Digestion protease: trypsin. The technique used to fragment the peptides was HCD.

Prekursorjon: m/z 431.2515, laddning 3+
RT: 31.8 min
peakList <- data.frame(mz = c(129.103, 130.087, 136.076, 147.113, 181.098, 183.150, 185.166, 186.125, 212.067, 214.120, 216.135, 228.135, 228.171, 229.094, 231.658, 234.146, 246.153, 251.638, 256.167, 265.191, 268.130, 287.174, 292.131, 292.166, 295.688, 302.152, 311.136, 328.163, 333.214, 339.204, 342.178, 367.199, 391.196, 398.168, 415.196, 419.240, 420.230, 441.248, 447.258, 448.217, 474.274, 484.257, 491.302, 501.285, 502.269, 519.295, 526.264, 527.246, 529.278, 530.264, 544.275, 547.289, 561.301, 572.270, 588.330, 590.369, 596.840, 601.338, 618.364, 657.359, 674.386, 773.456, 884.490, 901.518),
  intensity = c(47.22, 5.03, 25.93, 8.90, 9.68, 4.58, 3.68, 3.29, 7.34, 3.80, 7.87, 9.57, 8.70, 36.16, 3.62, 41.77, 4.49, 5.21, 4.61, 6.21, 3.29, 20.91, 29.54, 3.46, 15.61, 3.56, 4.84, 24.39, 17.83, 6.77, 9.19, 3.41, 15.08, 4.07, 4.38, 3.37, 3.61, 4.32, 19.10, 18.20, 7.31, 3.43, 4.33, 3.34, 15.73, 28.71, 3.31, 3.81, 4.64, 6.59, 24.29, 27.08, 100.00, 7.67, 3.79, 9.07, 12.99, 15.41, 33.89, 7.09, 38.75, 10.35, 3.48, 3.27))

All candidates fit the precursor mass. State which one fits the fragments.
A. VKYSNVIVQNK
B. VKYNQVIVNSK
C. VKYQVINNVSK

C, sequence VKYQVINNVSK. b and y ions matched to peaks: 4 for A, 6 for B and 12 for C.

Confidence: 0.99
Matched peaks:
y1-H2O	129.103
y1-NH3	130.087
imm. Y	136.076
y1	147.113
internal NV-CO	186.125
internal NV	214.120
y2-H2O	216.135
internal QV	228.135
b2	228.171
internal NN	229.094
y2	234.146
b4-NH3^2	251.638
internal YQ	292.131
internal KY	292.166
internal NNV	328.163
y3	333.214
internal INN	342.178
internal YQV	391.196
internal NNVS	415.196
internal VINN	441.248
y4	447.258
a4	491.302
b4-H2O	501.285
b4-NH3	502.269
b4	519.295
y5-NH3	544.275
y5	561.301
y10-NH3^2	588.330
a5	590.369
y10^2	596.840
b5-NH3	601.338
b5	618.364
y6-NH3	657.359
y6	674.386
y7	773.456
y8-NH3	884.490
y8	901.518